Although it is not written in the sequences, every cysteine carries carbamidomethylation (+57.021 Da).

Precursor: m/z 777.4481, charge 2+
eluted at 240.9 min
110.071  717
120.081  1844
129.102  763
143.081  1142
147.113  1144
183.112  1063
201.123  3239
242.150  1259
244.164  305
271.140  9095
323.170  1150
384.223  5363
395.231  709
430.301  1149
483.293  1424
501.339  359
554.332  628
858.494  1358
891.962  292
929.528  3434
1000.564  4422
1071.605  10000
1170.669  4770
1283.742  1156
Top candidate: AAQLVAAAEEVAGLIK
Certainty: confident
PTMs: none
Molecular formula: C69H120N18O22
Precursor mass error: -0.5 ppm
Backbone bonds with an ion: 10 of 15
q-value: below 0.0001
Source protein: YicC family protein (PP_5295, Q88C88)
Taxon: Pseudomonas putida
Measured neutral mass: 1552.882 Da
Explained peaks: y(1)-H2O (129.10), b(2) (143.08), y(1) (147.11), QL internal (242.15), b(3) (271.14), b(4) (384.22), y(4) (430.30), b(5) (483.29), y(5) (501.34), b(6) (554.33), y(8) (858.49), y(9) (929.53), y(10) (1000.56), y(11) (1071.61), y(12) (1170.67), y(13) (1283.74)

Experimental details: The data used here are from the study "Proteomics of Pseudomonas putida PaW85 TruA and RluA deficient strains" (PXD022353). Sampled organism(s): Pseudomonas putida KT2440. Protein digestion was performed with trypsin. Instrument | LTQ Orbitrap XL.